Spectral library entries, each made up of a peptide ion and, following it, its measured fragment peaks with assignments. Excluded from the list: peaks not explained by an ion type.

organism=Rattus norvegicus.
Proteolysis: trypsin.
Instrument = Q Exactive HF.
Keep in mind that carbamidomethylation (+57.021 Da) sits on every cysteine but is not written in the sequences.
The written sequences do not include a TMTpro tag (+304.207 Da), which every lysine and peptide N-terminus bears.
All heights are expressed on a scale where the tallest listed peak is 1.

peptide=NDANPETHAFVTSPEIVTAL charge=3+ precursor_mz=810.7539
(110.0712,0.14) <imm. H>,
(120.0807,0.04) <imm. F>,
(145.0971,0.12) <int TA-CO>,
(173.0920,0.14) <int TA>,
(173.1282,0.02) <int VT-CO>,
(183.1127,0.07) <int VT-H2O>,
(185.0919,0.02) <int SP>,
(199.1076,0.06) <int PE-CO>,
(201.1233,0.04) <int VT>,
(203.1389,0.06) <y2>,
(227.1026,0.18) <int PE>,
(304.1868,0.03) <y3>,
(305.2144,0.03) <intact tag>,
(314.1347,0.03) <int SPE>,
(340.1866,0.05) <int PEI>,
(605.3224,0.05) <b3>,
(692.3331,0.02) <b10-H2O^2>,
(719.3650,0.21) <b4>,
(741.8693,0.02) <b11-H2O^2>,
(945.4599,0.10) <b6>,
(1028.4962,0.04) <b7-H2O>,
(1046.5079,0.15) <b7>,
(1155.5710,0.06) <a8>,
(1165.5544,0.10) <b8-H2O>,
(1183.5665,0.27) <b8>,
(1226.6090,0.04) <a9>,
(1236.5887,0.03) <b9-H2O>,
(1254.6039,0.64) <b9>,
(1373.6775,0.11) <a10>,
(1384.6492,0.02) <b10-NH3>,
(1401.6725,0.77) <b10>,
(1472.7460,0.09) <a11>,
(1483.7197,0.02) <b11-NH3>,
(1500.7410,0.73) <b11>,
(1583.7773,0.42) <b12-H2O>,
(1601.7885,0.22) <b12>,
(1660.8251,0.05) <a13>,
(1670.8093,0.49) <b13-H2O>,
(1688.8202,0.32) <b13>,
(1767.8643,0.04) <b14-H2O>,
(1785.8748,0.03) <b14>,
(1886.9209,0.14) <a15>,
(1896.9004,0.09) <b15-H2O>,
(1914.9156,1.00) <b15>,
(2000.0043,0.05) <a16>,
(2027.9998,0.11) <b16>
Match confidence: secure